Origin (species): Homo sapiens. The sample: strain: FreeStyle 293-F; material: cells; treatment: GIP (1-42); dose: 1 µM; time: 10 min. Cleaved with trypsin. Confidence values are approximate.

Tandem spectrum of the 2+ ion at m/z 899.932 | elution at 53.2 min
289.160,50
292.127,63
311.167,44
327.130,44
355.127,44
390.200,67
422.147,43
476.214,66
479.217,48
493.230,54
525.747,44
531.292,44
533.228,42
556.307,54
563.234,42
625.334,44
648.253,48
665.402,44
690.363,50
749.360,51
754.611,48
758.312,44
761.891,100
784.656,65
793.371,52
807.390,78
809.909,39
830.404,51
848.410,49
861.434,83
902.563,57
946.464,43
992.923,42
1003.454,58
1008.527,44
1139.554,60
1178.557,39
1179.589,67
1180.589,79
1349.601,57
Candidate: YQESLGNTVFELENR (0.90)
Mods: none
Calculated mass: 1797.8533 Da
Matched intensity: 16%
Bond coverage: 6 of 14
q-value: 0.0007
Precursor neutral mass: 1797.849 Da
Fragment annotation: y6+ 807.390 | b2+ 292.127 | b10+ 1139.554 | y2+ 289.160 | y4+ 531.292 | y10+ 1178.557